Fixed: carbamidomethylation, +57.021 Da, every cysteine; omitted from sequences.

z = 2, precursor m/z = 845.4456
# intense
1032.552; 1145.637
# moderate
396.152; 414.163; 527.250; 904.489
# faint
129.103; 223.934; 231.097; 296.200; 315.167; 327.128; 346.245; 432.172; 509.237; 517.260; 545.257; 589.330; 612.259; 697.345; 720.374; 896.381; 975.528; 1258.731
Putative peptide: ETNSLLGAAIMNEAKK
Assignment confidence: 0.99
Not ruled out: none
Modifications: none; Chemical formula: C71H124N20O25S; Calculated monoisotopic mass: 1688.8767 Da; Error: -0.0 ppm; Bond coverage: 9 of 15; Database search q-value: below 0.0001; Neutral mass: 1688.877 Da; Residues whose order the peaks leave open: E1-T2, N3-S4, A9-I10, N12-E13, A14-K16
Fragment ions: y1-18 at 129.103, b2 at 231.097, internal NSL at 315.167, b3-18 at 327.128, y3 at 346.245, b4-18 at 414.163, b4 at 432.172, a5 at 517.260, b5-18 at 527.250, b5 at 545.257, y5 at 589.330, b7-18 at 697.345, y6 at 720.374, y8 at 904.489, y9 at 975.528, y10 at 1032.552, y11 at 1145.637, y12 at 1258.731

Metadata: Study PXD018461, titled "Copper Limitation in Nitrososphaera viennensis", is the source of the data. The biological material was derived from Nitrososphaera viennensis EN76. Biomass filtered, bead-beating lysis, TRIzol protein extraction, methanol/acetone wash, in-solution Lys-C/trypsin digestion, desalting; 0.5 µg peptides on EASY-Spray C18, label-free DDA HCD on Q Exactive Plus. Experimental condition: strain: EN76; material: cells; treatment: copper limitation (TETA chelator); time: 13 days; extract: TRIzol protein extract. The digest was prepared with trypsin. Mass spectrometer: Q Exactive Plus. Peaks come from MaxQuant's processed lists, in which most multiply charged fragments are given as 1+.